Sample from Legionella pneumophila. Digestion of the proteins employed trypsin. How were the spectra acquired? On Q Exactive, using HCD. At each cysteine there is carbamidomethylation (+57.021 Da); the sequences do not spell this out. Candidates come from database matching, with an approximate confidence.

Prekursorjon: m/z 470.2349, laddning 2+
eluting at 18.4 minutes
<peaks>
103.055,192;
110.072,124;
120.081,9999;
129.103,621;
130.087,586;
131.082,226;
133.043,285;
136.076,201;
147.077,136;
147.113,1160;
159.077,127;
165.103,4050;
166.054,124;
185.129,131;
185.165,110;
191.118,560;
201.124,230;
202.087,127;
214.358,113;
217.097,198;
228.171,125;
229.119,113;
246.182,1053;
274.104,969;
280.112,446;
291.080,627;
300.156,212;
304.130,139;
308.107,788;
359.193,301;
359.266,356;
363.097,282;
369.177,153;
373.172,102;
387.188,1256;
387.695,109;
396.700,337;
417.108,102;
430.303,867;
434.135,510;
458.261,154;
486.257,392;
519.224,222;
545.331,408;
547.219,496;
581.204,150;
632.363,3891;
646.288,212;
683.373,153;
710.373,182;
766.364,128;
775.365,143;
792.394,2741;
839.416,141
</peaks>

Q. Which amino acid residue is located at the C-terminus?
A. Lysine, K.

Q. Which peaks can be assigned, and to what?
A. y1 +K (147.113), y2 +V (246.182), y3 +L (359.266), y4 +A (430.303), y5 +D (545.331), y6 +S (632.363), y7 +C (792.394), y7 2+ (396.700), b2 +FC (308.107), b5 +SDA (581.204), y1-H2O (129.103), y1-NH3 (130.087), y2-H2O (228.171), y7-NH3 (775.365), y7-H2O 2+ (387.695), a2 (280.112), internal AL (185.129), internal SDA (274.104), internal DAL (300.156), internal CSD (363.097), internal SDAL (387.188), internal CSDA (434.135), F immonium (120.081), C(cam) immonium (133.043)

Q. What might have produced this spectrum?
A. {"FCSDALVK": "99%"}

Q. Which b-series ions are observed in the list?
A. b2 and b5.

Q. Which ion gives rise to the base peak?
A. The peak at m/z 120.081 comes from F immonium, that is, the immonium ion of phenylalanine.

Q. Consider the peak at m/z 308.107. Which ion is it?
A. Ion b2 is the peak at m/z 308.107: the first 2 residues (FC), charge 1+.